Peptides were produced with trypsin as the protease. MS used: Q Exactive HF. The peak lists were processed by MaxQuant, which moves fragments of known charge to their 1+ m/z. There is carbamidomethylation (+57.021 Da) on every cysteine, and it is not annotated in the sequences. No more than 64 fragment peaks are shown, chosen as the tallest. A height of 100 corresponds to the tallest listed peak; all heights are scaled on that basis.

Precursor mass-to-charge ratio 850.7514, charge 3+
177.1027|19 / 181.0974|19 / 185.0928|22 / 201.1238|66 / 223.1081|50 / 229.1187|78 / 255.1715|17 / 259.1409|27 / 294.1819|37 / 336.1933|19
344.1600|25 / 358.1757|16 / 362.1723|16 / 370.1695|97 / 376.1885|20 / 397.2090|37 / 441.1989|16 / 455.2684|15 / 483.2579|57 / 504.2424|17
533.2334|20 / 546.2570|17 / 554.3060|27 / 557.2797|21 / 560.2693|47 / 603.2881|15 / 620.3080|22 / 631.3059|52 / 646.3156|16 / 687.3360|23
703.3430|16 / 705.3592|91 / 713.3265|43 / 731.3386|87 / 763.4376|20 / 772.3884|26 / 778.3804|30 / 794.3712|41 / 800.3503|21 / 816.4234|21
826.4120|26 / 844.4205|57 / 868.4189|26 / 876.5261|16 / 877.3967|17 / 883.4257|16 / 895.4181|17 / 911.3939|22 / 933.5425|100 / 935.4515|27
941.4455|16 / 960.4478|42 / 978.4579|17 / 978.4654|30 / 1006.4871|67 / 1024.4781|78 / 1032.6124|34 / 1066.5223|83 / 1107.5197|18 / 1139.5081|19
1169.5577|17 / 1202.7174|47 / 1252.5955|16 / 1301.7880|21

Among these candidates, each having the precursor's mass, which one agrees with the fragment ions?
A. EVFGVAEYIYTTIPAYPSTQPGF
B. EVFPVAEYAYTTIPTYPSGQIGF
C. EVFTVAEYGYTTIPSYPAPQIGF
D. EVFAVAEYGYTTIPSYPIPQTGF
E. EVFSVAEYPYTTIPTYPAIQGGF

B fits best. The number of matched b and y ions is 4 for A, 11 for B, 4 for C, 3 for D and 3 for E.

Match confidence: secure, 99%
Marked peaks: {"705.3592": "y7+", "1066.5223": "y10+", "229.1187": "b2+", "1006.4871": "b9+", "201.1238": "a2+", "483.2579": "int. PSGQI", "631.3059": "int. PVAEYA", "223.1081": "y2+", "560.2693": "int. PVAEY", "397.2090": "int. PVAE", "935.4515": "b8+", "554.3060": "b5-H2O+", "772.3884": "b7+", "868.4189": "y8+", "344.1600": "int. PTY-H2O", "376.1885": "b3+", "336.1933": "y3+", "504.2424": "y5-NH3+", "1169.5577": "b10+", "546.2570": "int. PTYPS", "358.1757": "b3-H2O+", "362.1723": "int. PTY", "1252.5955": "b11-H2O+"}